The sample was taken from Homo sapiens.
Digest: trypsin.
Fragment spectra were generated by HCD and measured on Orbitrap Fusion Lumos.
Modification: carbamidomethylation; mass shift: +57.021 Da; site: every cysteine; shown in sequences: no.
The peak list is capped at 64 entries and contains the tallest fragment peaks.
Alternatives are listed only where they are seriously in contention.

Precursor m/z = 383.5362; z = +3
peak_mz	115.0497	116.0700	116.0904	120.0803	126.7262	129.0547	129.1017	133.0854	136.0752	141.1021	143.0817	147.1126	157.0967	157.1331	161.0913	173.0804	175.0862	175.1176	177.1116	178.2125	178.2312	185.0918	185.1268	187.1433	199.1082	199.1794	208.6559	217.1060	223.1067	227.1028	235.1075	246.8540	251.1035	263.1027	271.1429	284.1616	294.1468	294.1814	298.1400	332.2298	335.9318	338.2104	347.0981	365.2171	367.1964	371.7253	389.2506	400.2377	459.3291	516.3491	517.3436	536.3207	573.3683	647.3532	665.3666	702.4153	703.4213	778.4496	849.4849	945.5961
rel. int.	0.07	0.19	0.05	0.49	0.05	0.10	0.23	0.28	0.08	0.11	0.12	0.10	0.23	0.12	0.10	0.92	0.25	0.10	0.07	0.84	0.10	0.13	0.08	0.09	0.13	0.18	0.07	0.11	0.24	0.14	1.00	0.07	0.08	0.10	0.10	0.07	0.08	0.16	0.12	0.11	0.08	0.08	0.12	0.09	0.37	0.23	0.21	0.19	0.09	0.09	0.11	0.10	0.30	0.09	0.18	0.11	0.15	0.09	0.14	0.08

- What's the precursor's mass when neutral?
  It comes to 1147.587 Da, via (m/z − 1.00728) × 3.

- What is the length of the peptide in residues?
  The peptide is 9 residues long.

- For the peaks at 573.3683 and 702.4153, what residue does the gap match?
  The separation is 129.0470, consistent with glutamate (E) at residue mass 129.0426.

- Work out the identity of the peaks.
  120.0803	imm F
129.1017	y1-18
147.1126	y1
235.1075	a2
263.1027	b2
298.1400	internal-PEA
389.2506	y2
400.2377	y6(2+)
573.3683	y4
702.4153	y5

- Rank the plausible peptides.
    DFSPEALK[+114.0429]K, 98%

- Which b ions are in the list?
  b2.

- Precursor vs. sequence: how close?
  With a calculated m/z of 383.5364, the error comes to -0.5 ppm.

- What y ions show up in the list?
  y1, y2, y4, y5 and y6.